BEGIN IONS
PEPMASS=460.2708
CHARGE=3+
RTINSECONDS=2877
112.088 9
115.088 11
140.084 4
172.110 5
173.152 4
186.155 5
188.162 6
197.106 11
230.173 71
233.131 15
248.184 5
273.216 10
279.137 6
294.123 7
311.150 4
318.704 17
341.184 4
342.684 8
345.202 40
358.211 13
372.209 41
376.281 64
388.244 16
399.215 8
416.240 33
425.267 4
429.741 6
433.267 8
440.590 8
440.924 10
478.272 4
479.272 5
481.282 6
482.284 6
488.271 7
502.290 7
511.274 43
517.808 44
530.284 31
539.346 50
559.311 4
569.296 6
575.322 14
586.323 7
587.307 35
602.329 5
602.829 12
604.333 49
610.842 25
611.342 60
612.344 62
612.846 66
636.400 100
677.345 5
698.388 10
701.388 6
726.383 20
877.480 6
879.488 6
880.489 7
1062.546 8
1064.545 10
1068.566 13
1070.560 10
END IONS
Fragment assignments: y1 (376.281) | y2 (539.346) | y3 (636.400) | y3++ (318.704) | y5++ (425.267) | y6++ (482.284) | y7++ (517.808) | b1 (345.202) | b2 (416.240) | b3 (530.284) | b4 (587.307) | b5++ (372.209) | b4-H2O (569.296) | b5-NH3 (726.383) | a2 (388.244) | a3 (502.290) | a4 (559.311) | ANGR internal (399.215) | immonium R-NH3 (112.088) | tag ion (230.173)
Possible peptides: {"[TMT6plex]-DANGRPYK[TMT6plex]": "99%"}
PTMs: a TMT 6/10/11-plex tag on the N-terminus and a TMT 6/10/11-plex tag on K8; Elemental formula: C55[13C]8H101N15[15N]2O17; Error: +9.8 ppm; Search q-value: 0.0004; Cleavage: one end was not made by the enzyme; Residues whose order the peaks leave open: none

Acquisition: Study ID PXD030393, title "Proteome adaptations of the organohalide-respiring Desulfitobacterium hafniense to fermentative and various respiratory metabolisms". The sample comes from Desulfitobacterium hafniense DCB-2. Experimental condition: strain: DCB-2; material: cells; extract: OFF-Gel peptide fraction; fraction: 12. Digestion was done with trypsin. How were the spectra acquired? On Orbitrap Fusion Lumos, using HCD.